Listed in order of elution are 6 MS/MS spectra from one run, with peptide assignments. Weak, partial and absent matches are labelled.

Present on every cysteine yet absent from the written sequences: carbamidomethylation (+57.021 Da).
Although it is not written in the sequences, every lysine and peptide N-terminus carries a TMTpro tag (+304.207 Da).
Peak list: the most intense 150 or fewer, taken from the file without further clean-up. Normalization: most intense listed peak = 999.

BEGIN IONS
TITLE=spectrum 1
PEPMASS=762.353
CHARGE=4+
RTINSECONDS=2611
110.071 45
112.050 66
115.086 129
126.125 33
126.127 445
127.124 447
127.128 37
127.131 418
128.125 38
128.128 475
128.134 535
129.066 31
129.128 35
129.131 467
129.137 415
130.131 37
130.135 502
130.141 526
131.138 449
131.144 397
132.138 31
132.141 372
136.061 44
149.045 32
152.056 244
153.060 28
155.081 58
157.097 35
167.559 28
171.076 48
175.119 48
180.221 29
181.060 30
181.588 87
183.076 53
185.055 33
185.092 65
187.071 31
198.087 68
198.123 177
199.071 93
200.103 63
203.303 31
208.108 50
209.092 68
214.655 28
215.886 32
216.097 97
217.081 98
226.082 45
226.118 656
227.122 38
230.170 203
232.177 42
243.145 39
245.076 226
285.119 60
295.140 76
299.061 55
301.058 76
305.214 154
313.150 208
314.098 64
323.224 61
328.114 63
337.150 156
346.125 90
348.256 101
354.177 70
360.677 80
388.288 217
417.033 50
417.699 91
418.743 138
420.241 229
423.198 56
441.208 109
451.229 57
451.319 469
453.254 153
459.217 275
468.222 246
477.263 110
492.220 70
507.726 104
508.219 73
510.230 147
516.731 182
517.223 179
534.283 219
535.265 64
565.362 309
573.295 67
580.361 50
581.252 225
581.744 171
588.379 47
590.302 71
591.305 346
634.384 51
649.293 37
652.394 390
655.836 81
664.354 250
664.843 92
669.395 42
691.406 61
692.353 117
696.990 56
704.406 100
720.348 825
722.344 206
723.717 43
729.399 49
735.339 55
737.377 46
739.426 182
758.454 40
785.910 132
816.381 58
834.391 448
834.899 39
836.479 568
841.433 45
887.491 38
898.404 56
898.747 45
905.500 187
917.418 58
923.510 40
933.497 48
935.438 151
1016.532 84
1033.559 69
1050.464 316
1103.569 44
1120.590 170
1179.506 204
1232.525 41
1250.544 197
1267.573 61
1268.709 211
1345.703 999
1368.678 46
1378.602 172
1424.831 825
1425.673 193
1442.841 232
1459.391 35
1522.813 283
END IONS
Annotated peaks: 451.319 is y1, 565.362 is y2, 652.394 is y3, 739.426 is y4, 836.479 is y5, 418.743 is y5 2+, 722.344 is y10 2+, 420.241 is b1, 477.263 is b2, 534.283 is b3, 591.305 is b4, 720.348 is b5, 834.391 is b6, 935.438 is b7, 1050.464 is b8, 1179.506 is b9, 1250.544 is b10, 1378.602 is b11, 634.384 is y3-H2O, 905.500 is y6-H3PO4, 453.254 is y6-H3PO4 2+, 1033.559 is y7-H3PO4, 1120.590 is y8-H3PO4, 1345.703 is y10-H3PO4, 1425.673 is y10-H2O, 737.377 is y11-H3PO4 2+, 785.910 is y12-H3PO4 2+, 573.295 is b4-H2O, 816.381 is b6-H2O, 1232.525 is b10-H2O, 692.353 is a5, 157.097 is int. PS-CO, 185.092 is int. PS, 187.071 is int. GE, 198.087 is int. NT-H2O, 198.123 is int. QP-CO, 199.071 is int. TD-H2O, 200.103 is int. AQ, 216.097 is int. NT, 217.081 is int. TD, 226.118 is int. QP, 245.076 is int. DE, 295.140 is int. PQS-H2O, 313.150 is int. PQS, 328.114 is int. TDE-H2O, 346.125 is int. TDE, 354.177 is int. QPQ, 441.208 is int. QPQS, 451.229 is int. QPQP, 305.214 is intact tag, 126.125 is reporter ion, 126.127 is reporter ion, 127.124 is reporter ion, 127.128 is reporter ion, 127.131 is reporter ion, 128.125 is reporter ion, 128.128 is reporter ion, 128.134 is reporter ion, 129.128 is reporter ion, 129.131 is reporter ion, 129.137 is reporter ion, 130.131 is reporter ion, 130.135 is reporter ion, 130.141 is reporter ion, 131.138 is reporter ion, 131.144 is reporter ion, 132.138 is reporter ion, 132.141 is reporter ion, 227.122 is int. QP M+1
Call: DGGGENTDEAQPQPQSQS(ph)PSSNK (0.99)
Chemical formula: C108[13C]14H195N32[15N]4O52P
Theoretical neutral mass: 3045.3810 Da
Explained intensity: 68%

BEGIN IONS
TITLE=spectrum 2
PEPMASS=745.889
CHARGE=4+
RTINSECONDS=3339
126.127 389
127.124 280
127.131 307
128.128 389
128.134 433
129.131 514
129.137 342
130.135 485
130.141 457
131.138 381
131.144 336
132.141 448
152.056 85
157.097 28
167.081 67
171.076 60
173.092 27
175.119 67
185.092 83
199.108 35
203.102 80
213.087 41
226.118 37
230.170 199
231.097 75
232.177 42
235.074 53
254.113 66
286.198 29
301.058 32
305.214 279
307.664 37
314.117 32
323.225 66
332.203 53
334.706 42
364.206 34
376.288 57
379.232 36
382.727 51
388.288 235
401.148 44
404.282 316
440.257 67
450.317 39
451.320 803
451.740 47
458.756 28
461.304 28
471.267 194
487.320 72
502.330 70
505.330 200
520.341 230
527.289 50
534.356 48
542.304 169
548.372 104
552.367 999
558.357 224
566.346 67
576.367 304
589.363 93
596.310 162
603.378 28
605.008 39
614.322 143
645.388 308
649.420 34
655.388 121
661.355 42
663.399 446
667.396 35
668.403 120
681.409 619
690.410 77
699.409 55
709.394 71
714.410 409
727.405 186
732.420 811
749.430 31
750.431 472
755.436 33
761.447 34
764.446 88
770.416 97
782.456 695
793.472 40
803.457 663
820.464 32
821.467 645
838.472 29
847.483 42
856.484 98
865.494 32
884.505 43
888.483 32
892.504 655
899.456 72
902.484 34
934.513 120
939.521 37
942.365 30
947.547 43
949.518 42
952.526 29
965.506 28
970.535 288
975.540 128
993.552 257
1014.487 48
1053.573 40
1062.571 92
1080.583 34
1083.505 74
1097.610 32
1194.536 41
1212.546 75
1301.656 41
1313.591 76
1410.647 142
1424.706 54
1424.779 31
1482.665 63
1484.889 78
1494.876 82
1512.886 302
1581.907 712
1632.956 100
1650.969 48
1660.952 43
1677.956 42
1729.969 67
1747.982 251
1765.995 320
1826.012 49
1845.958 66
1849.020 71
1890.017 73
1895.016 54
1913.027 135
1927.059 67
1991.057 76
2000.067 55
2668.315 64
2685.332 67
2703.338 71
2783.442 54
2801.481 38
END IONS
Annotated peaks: 451.320 is y1, 552.367 is y2, 681.409 is y3, 782.456 is y4, 970.535 is y6, 1301.656 is y9, 404.282 is b1, 505.330 is b2, 576.367 is b3, 663.399 is b4, 750.431 is b5, 821.467 is b6, 892.504 is b7, 993.552 is b8, 1080.583 is b9, 1512.886 is b10, 534.356 is y2-H2O, 332.203 is y3-H2O 2+, 764.446 is y4-H2O, 382.727 is y4-H2O 2+, 865.494 is y5-H2O, 952.526 is y6-H2O, 1053.573 is y7-CH4SO, 1890.017 is y12-H3PO4, 1991.057 is y13-H3PO4, 487.320 is b2-H2O, 558.357 is b3-H2O, 645.388 is b4-H2O, 732.420 is b5-H2O, 803.457 is b6-H2O, 975.540 is b8-H2O, 1062.571 is b9-H2O, 1494.876 is b10-H2O, 1581.907 is b11-H3PO4, 1765.995 is b13-H3PO4, 1845.958 is b13-H2O, 1913.027 is b14-H3PO4, 2000.067 is b15-H3PO4, 376.288 is a1, 548.372 is a3, 793.472 is a6, 1484.889 is a10, 157.097 is int. PS-CO, 167.081 is int. PS-H2O, 173.092 is int. TA, 185.092 is int. PS, 203.102 is int. TT, 213.087 is int. TE-H2O, 231.097 is int. TE, 235.074 is int. SM(ox), 502.330 is int. SK-H2O, 520.341 is int. SK, 305.214 is intact tag, 126.127 is reporter ion, 127.124 is reporter ion, 127.131 is reporter ion, 128.128 is reporter ion, 128.134 is reporter ion, 129.131 is reporter ion, 129.137 is reporter ion, 130.135 is reporter ion, 130.141 is reporter ion, 131.138 is reporter ion, 131.144 is reporter ion, 132.141 is reporter ion
Call: VTASSAATSKS(ph)PSM(ox)STTETK (0.65); else VTASSAATSKSPS(ph)M(ox)STTETK (0.30)
The doubt is over which residue is modified.

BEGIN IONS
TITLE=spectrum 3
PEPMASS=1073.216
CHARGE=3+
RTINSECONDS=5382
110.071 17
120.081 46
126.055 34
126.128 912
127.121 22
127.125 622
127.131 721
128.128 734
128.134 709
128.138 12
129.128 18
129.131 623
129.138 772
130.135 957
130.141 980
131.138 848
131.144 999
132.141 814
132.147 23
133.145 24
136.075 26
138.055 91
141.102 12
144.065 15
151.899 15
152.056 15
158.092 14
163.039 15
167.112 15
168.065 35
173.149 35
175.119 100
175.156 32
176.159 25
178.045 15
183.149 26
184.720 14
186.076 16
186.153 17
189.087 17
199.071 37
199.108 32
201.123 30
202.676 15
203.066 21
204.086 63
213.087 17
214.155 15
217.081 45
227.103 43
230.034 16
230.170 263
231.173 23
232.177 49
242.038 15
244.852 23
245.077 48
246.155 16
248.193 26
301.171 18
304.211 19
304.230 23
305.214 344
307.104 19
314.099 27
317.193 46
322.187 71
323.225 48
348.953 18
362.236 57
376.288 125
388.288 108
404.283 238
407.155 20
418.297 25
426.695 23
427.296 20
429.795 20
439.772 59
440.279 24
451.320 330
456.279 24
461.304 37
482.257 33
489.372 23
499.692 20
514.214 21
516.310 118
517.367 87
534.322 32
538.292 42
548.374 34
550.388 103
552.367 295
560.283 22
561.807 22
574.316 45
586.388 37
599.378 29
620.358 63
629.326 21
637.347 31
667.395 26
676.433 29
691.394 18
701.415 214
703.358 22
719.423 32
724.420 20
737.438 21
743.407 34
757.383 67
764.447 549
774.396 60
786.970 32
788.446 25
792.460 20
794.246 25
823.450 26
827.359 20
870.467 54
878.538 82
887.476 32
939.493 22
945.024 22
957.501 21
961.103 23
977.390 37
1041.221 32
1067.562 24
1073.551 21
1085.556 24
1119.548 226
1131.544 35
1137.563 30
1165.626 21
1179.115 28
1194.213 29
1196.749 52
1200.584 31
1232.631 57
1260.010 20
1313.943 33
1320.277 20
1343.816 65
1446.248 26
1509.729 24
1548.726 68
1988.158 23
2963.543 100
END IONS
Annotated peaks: 451.320 is y1, 552.367 is y2, 667.395 is y3, 764.447 is y4, 1196.749 is y5, 1343.816 is y6, 404.283 is b1, 517.367 is b2, 719.423 is b4, 586.388 is b3-H2O, 701.415 is b4-H2O, 788.446 is b5-H3PO4, 1119.548 is b8-H3PO4, 1232.631 is b9-H3PO4, 1548.726 is b13-H3PO4, 376.288 is a1, 489.372 is a2, 189.087 is int. ES-CO, 199.071 is int. ES-H2O, 201.123 is int. IS, 203.066 is int. SD, 213.087 is int. PD, 217.081 is int. ES, 792.460 is int. FKPD, 120.081 is imm(F), 305.214 is intact tag, 126.128 is reporter ion, 127.121 is reporter ion, 127.125 is reporter ion, 127.131 is reporter ion, 128.128 is reporter ion, 128.134 is reporter ion, 128.138 is reporter ion, 129.128 is reporter ion, 129.131 is reporter ion, 129.138 is reporter ion, 130.135 is reporter ion, 130.141 is reporter ion, 131.138 is reporter ion, 131.144 is reporter ion, 132.141 is reporter ion, 132.147 is reporter ion, 133.145 is reporter ion
Call: VISDS(ph)ESDIGGSDVEFKPDTK (0.55); else VISDSES(ph)DIGGSDVEFKPDTK (0.25); else VIS(ph)DSESDIGGSDVEFKPDTK (0.15)
The doubt is over which residue is modified.

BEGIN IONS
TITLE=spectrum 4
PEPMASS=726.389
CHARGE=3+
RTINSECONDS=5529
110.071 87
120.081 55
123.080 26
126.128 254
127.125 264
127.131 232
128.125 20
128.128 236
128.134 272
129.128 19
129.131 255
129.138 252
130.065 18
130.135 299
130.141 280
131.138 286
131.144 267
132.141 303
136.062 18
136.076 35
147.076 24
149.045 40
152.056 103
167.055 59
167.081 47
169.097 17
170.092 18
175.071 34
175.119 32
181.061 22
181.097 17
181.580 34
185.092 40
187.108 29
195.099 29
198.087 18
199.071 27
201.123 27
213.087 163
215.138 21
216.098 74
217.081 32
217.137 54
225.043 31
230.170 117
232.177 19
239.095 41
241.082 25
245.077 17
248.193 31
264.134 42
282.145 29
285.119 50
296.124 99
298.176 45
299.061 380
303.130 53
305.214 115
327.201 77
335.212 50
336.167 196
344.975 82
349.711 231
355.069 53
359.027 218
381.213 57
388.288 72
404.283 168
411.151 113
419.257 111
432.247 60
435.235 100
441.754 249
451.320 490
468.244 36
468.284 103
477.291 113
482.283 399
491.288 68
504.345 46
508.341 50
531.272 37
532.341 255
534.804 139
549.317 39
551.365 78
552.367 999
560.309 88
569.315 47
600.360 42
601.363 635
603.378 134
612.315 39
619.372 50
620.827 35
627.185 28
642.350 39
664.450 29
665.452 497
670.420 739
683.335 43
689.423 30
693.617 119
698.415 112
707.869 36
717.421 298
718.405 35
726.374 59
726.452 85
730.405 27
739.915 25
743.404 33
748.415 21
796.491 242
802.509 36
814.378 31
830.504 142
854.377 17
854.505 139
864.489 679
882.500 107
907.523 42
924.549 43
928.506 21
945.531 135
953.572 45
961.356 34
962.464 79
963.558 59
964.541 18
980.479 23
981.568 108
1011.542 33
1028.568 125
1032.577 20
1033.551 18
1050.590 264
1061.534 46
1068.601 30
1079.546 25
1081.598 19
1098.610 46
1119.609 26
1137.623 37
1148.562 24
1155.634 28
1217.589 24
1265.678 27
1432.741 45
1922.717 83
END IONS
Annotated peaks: 451.320 is y1, 552.367 is y2, 665.452 is y3, 796.491 is y4, 924.549 is y5, 1098.610 is y7, 739.915 is y11 2+, 419.257 is b1, 532.341 is b2, 980.479 is b6, 1079.546 is b7, 907.523 is y5-NH3, 601.363 is b3-H3PO4, 698.415 is b4-H3PO4, 882.500 is b6-H3PO4, 962.464 is b6-H2O, 981.568 is b7-H3PO4, 1061.534 is b7-H2O, 1068.601 is b8-H3PO4, 1148.562 is b8-H2O, 1155.634 is b9-H3PO4, 504.345 is a2, 264.134 is int. PPS-H2O, 282.145 is int. PPS, 285.119 is int. SSQ-H2O, 303.130 is int. SSQ, 381.213 is int. PPSV, 468.244 is int. PPSVS, 305.214 is intact tag, 126.128 is reporter ion, 127.125 is reporter ion, 127.131 is reporter ion, 128.125 is reporter ion, 128.128 is reporter ion, 128.134 is reporter ion, 129.128 is reporter ion, 129.131 is reporter ion, 129.138 is reporter ion, 130.135 is reporter ion, 130.141 is reporter ion, 131.138 is reporter ion, 131.144 is reporter ion, 132.141 is reporter ion
Call: NLS(ph)PPSVSSQMITK (0.99)
Chemical formula: C79[13C]14H160N19[15N]4O31PS
Theoretical neutral mass: 2176.1460 Da
Explained intensity: 46%

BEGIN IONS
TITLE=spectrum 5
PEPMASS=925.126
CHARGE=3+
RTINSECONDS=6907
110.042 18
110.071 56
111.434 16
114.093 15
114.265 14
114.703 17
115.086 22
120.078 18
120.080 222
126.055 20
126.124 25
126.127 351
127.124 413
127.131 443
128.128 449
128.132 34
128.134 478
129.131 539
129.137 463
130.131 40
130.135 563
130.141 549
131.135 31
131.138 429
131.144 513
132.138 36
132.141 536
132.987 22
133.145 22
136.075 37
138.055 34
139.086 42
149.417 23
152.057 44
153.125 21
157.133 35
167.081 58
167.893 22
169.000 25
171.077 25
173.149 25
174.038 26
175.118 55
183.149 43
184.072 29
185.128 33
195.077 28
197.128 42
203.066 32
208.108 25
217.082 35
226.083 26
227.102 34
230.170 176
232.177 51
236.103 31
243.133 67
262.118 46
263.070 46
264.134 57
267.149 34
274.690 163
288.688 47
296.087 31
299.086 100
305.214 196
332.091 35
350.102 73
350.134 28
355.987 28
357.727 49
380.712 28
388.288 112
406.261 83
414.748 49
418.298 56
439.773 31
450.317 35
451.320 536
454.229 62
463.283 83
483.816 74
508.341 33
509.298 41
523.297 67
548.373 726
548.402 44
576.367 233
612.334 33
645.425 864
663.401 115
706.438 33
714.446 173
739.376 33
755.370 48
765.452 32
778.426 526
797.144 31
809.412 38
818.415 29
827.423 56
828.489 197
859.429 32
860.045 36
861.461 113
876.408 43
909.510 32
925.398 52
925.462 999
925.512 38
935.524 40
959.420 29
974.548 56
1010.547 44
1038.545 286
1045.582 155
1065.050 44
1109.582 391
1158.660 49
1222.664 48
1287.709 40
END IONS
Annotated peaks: 451.320 is y1, 548.373 is y2, 274.690 is y2 2+, 645.425 is y3, 406.261 is b1, 463.283 is b2, 576.367 is b3, 663.401 is b4, 778.426 is b5, 1038.545 is b7, 1109.582 is b8, 1222.664 is b9, 714.446 is y4-H3PO4, 357.727 is y4-H3PO4 2+, 828.489 is y5-H3PO4, 414.748 is y5-H3PO4 2+, 861.461 is b6-CH4SO, 974.548 is b7-CH4SO, 1045.582 is b8-CH4SO, 1287.709 is b10-CH4SO, 1010.547 is a7, 157.133 is int. LA-CO, 185.128 is int. LA, 203.066 is int. SD, 217.082 is int. ES, 243.133 is int. LE, 262.118 is int. FN, 263.070 is int. DM(ox), 332.091 is int. SDM(ox)-H2O, 350.102 is int. SDM(ox), 350.134 is int. SDF, 120.080 is imm(F), 305.214 is intact tag, 126.124 is reporter ion, 126.127 is reporter ion, 127.124 is reporter ion, 127.131 is reporter ion, 128.128 is reporter ion, 128.132 is reporter ion, 128.134 is reporter ion, 129.131 is reporter ion, 129.137 is reporter ion, 130.131 is reporter ion, 130.135 is reporter ion, 130.141 is reporter ion, 131.135 is reporter ion, 131.138 is reporter ion, 131.144 is reporter ion, 132.138 is reporter ion, 132.141 is reporter ion, 133.145 is reporter ion
Call: TGLSDM(ox)LALESDFFNS(ph)PPK (0.99)
Chemical formula: C108[13C]14H192N23[15N]4O41PS
Theoretical neutral mass: 2772.3578 Da
Explained intensity: 76%

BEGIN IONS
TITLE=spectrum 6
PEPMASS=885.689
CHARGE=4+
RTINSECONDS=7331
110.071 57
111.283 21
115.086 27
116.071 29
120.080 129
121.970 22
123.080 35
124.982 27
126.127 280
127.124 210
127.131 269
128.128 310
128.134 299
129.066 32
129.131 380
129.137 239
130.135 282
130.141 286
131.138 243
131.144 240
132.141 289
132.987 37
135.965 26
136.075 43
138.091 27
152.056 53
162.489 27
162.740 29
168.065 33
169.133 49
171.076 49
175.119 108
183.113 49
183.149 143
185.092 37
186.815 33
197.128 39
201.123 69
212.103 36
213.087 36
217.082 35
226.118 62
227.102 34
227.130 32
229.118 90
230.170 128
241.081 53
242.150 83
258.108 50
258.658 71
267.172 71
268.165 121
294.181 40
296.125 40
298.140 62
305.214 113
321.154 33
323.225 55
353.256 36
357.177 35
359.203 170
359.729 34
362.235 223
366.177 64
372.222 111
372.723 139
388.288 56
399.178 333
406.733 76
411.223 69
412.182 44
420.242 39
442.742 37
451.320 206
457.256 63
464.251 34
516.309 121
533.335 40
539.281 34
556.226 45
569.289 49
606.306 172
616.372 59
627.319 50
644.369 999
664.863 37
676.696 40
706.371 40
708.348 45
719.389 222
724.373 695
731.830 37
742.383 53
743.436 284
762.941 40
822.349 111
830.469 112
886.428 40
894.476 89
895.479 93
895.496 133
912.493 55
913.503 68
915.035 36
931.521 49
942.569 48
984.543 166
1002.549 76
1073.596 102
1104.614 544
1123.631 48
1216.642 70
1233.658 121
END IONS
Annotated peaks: 175.119 is y1, 359.203 is y3, 822.349 is y7, 362.235 is b1, 516.309 is b3, 644.369 is b4, 743.436 is b5, 830.469 is b6, 931.521 is b7, 1002.549 is b8, 1073.596 is b9, 627.319 is y6-H3PO4, 724.373 is y7-H3PO4, 894.476 is y9-H3PO4, 1104.614 is y11-H3PO4, 1233.658 is y12-H3PO4, 913.503 is b7-H2O, 984.543 is b8-H2O, 616.372 is a4, 183.113 is int. LS-H2O, 185.092 is int. PS, 201.123 is int. LS, 226.118 is int. PQ, 227.102 is int. EP, 229.118 is int. LD, 242.150 is int. LQ, 258.108 is int. QE, 268.165 is int. PLG, 357.177 is int. DLQ, 305.214 is intact tag, 126.127 is reporter ion, 127.124 is reporter ion, 127.131 is reporter ion, 128.128 is reporter ion, 128.134 is reporter ion, 129.131 is reporter ion, 129.137 is reporter ion, 130.135 is reporter ion, 130.141 is reporter ion, 131.138 is reporter ion, 131.144 is reporter ion, 132.141 is reporter ion, 895.479 is y9-H3PO4 M+1
Call: GPGQVSTAAS(ph)ALSLDLQEVEPLGLPQAS(ph)PSR (0.75); else GPGQVSTAASALS(ph)LDLQEVEPLGLPQAS(ph)PSR (0.20)
The doubt is over which residue is modified.

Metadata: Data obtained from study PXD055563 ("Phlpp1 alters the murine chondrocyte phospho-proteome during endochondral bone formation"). The sample comes from Mus musculus. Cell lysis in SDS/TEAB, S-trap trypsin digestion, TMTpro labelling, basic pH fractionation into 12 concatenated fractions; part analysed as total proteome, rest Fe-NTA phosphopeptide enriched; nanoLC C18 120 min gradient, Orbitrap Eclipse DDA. Conditions of this sample: material: chondrocytes; extract: phosphopeptide enriched (Fe-NTA); fraction: 04. Digestion enzyme: trypsin.